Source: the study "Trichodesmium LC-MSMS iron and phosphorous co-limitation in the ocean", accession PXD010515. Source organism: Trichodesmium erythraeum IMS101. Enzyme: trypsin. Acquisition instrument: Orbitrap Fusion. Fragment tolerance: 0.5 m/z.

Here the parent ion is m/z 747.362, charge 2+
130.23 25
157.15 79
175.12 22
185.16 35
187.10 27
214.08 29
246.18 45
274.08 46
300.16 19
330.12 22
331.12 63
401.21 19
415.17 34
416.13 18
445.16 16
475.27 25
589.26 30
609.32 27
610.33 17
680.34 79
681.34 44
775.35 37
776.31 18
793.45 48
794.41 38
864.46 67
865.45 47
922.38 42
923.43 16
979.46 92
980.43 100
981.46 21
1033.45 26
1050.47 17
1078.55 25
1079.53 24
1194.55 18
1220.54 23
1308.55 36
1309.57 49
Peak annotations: a2 (246.18) | b2 (274.08) | y3-NH3 (330.12) | b3 (331.12) | y4-NH3 (401.21) | y5 (475.27) | y6 (589.26) | y7 (775.35) | y7 M+1 (776.31) | y8 (922.38) | y8 M+1 (923.43) | y9-NH3 (1033.45) | y9 (1050.47) | y11 (1220.54)
Call: SWGIQFWNGAAEK
Confidence: 0.99
Modified residues: none; Chemical formula: C70H96N18O19; Theoretical neutral mass: 1492.7099 Da; Intensity explained: 29%; Bonds covered: 7 of 12; Protein match: Putative iron-sulfur cluster-binding protein (Tery_0844, Q117S0); Protein positions: 132-144; Residues whose order the peaks leave open: S1-W2, G9-K13